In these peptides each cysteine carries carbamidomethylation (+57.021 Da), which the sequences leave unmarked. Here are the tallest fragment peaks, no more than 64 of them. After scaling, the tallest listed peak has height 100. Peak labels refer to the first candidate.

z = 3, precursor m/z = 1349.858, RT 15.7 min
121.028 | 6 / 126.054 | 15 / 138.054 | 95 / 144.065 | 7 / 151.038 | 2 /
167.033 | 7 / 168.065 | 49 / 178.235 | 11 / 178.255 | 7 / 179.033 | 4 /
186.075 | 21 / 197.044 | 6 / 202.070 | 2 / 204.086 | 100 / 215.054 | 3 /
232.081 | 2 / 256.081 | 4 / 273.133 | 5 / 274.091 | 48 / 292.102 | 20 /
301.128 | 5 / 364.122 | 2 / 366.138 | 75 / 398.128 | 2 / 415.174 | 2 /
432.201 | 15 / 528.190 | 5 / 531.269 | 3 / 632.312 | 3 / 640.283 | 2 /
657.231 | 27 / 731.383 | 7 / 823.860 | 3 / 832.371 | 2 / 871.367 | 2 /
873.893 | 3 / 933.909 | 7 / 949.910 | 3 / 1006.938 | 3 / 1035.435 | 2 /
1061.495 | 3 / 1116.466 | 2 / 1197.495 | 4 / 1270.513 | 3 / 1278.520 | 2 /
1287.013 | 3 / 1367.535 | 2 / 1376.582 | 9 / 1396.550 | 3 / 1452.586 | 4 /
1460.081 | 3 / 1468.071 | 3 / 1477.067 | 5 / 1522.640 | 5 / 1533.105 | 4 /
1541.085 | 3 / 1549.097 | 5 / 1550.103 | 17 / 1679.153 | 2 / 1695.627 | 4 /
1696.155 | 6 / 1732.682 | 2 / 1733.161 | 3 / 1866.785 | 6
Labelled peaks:
* 432.20 = y3
* 531.27 = y4
* 632.31 = y5
* 731.38 = y6
* 1061.50 = y9
* 301.13 = b2
* 415.17 = y3-NH3
* 273.13 = a2
* 138.05 = HexNAc fragment
* 144.07 = HexNAc fragment
* 168.07 = HexNAc-2H2O
* 186.08 = HexNAc-H2O
* 204.09 = HexNAc
* 274.09 = NeuAc-H2O
* 292.10 = NeuAc
* 366.14 = HexHexNAc
* 528.19 = Hex2HexNAc
* 657.23 = HexHexNAcNeuAc
* 832.37 = Y0++
* 933.91 = Y1++
* 1006.94 = Y1+Fuc++
* 1197.50 = Y4++
* 1278.52 = Y5++
Best hit: HYTNSSQDVTVPCR carrying about 2384 Da of N-glycan of unsettled composition - 0.90
Observed mass: 4046.552 Da

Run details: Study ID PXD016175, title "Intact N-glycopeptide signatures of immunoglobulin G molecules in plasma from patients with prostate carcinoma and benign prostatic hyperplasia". Origin (species): Homo sapiens. Conditions of this sample: material: blood plasma, purified IgG; clinical group: prostate carcinoma; extract: HILIC N-glycopeptide enrichment. Proteolytic enzyme: trypsin. For these measurements the instrument was Orbitrap Fusion Lumos and fragmentation was done by HCD.